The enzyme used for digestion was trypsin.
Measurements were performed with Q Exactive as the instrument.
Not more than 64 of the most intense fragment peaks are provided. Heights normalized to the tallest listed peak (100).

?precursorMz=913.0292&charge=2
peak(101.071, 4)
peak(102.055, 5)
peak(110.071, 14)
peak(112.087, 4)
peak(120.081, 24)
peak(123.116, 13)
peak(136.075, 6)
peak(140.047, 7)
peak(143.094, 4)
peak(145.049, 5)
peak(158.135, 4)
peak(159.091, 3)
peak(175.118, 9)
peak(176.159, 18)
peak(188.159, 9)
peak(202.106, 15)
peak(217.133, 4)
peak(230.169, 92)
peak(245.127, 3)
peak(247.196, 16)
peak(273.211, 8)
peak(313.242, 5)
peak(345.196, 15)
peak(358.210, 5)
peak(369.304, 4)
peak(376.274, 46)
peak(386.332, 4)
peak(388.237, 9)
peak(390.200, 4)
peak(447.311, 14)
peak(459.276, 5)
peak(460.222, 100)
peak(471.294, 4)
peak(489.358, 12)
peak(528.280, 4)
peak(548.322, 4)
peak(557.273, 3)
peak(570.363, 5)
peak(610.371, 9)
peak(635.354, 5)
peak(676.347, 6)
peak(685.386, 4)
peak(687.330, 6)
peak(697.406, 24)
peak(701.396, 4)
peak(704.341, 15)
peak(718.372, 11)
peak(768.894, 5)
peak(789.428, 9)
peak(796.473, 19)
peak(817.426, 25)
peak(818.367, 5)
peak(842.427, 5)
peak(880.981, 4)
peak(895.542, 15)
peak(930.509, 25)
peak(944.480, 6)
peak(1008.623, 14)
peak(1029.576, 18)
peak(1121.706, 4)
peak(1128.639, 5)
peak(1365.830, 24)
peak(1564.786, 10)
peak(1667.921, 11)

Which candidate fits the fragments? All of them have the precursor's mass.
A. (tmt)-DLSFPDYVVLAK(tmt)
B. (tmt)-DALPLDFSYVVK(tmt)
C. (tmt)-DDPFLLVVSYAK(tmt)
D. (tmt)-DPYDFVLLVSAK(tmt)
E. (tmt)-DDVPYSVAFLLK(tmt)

C. Matches (b and y ions) = 4 for A, 2 for B, 17 for C, 3 for D and 5 for E.

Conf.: 99%
Fragment annotation:
376.274  y1 +K(tmt)
447.311  y2 +A
610.371  y3 +Y
697.406  y4 +S
796.473  y5 +V
895.542  y6 +V
1008.623  y7 +L
1121.706  y8 +L
1365.830  y10 +PF
345.196  b1 +(tmt)-D
460.222  b2 +D
557.273  b3 +P
704.341  b4 +F
817.426  b5 +L
930.509  b6 +L
1029.576  b7 +V
1128.639  b8 +V
676.347  a4
789.428  a5
217.133  PF-CO internal
245.127  PF internal
358.210  PFL internal
471.294  PFLL internal
570.363  PFLLV internal
120.081  F immonium
136.075  Y immonium
230.169  intact tag